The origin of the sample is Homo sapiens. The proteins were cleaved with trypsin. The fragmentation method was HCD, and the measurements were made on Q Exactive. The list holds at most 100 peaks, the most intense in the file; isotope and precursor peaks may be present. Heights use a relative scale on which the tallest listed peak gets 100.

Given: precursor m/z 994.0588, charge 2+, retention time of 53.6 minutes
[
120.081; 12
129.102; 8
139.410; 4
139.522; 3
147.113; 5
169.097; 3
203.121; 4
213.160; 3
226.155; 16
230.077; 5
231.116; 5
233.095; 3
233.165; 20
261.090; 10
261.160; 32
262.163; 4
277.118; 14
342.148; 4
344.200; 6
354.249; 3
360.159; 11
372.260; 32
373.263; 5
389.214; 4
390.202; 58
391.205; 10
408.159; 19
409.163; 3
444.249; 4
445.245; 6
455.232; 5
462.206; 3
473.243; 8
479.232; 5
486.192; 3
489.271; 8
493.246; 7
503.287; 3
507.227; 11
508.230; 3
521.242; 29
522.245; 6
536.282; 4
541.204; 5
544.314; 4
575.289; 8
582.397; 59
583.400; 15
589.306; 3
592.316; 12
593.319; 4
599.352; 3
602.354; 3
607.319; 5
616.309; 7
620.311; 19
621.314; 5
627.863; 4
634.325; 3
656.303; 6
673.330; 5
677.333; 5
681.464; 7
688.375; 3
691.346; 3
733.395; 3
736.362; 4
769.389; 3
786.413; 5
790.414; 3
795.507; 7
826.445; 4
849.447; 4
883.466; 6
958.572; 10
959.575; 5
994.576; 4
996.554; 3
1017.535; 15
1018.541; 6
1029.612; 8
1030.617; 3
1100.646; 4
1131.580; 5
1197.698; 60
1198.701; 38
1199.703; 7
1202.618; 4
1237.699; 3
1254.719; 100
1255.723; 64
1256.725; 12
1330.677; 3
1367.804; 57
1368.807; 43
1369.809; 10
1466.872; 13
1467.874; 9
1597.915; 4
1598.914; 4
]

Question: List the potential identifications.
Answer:
1) LFEMVLGPAAYNVPLPKK [confident, 99%]

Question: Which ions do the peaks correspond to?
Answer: 120.081 immonium F, 129.102 y1-H2O, 147.113 y1, 169.097 int(PA), 203.121 int(MV-CO), 213.160 int(VL), 226.155 int(PK), 231.116 int(MV), 233.095 int(EM-CO), 233.165 a2, 261.090 int(EM), 261.160 b2, 262.163 b2 M+1, 277.118 int(FE), 342.148 int(EMV-H2O), 344.200 int(MVL), 354.249 y3-H2O, 360.159 int(EMV), 372.260 y3, 373.263 y3 M+1, 390.202 b3, 391.205 b3 M+1, 408.159 int(FEM), 409.163 int(FEM) M+1, 473.243 int(EMVL), 493.246 a4, 507.227 int(FEMV), 508.230 int(FEMV) M+1, 521.242 b4, 522.245 b4 M+1, 582.397 y5, 583.400 y5 M+1, 592.316 a5, 593.319 a5 M+1, 599.352 y11²⁺, 616.309 int(PAAYNV), 620.311 b5, 621.314 b5 M+1, 627.863 y12²⁺, 681.464 y6, 733.395 b6, 790.414 b7, 795.507 y7, 958.572 y8, 959.575 y8 M+1, 1029.612 y9, 1030.617 y9 M+1, 1100.646 y10, 1197.698 y11, 1198.701 y11 M+1, 1199.703 y11 M+2, 1237.699 y12-NH3, 1254.719 y12, 1255.723 y12 M+1, 1256.725 y12 M+2, 1367.804 y13, 1368.807 y13 M+1, 1369.809 y13 M+2, 1466.872 y14, 1467.874 y14 M+1, 1597.915 y15, 1598.914 y15 M+1

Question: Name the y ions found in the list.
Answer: y1, y3, y5, y6, y7, y8, y9, y10, y11, y12, y13, y14 and y15.